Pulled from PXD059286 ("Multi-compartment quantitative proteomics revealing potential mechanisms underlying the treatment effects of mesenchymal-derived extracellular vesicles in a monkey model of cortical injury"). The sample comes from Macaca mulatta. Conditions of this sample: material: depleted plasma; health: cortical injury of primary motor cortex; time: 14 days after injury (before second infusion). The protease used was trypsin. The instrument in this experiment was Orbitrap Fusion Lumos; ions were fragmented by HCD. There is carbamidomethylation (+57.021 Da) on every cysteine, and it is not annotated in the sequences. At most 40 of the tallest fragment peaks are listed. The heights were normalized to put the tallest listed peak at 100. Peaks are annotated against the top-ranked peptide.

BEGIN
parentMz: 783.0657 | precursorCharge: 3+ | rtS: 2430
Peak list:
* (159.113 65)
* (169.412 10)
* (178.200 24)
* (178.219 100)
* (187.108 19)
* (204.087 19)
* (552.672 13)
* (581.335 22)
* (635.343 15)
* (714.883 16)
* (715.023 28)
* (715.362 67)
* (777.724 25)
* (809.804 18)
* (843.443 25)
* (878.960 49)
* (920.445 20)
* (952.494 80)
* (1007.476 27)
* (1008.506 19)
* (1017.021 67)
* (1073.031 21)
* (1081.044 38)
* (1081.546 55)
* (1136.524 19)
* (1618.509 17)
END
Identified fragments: 159.11 = a2+, 187.11 = b2+, 581.34 = y11++, 843.44 = y15++, 878.96 = y16++, 952.49 = y17++, 1008.51 = y18-NH3++, 1017.02 = y18++, 1081.04 = y19++, 1081.55 = y19++ isotope
Peptide: SVQEFANCHLARAPNHAVVAR
How sure: 0.90
Mods: only the fixed ones
Calculated mass: 2346.1764 Da
Precursor mass error: -0.5 ppm
Share of listed intensity explained: 50%
Backbone bonds with an ion: 6 of 20
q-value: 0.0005
Neutral mass: 2346.175 Da
Stretches of unproven order: S1-V2, N7-L10, A11-R21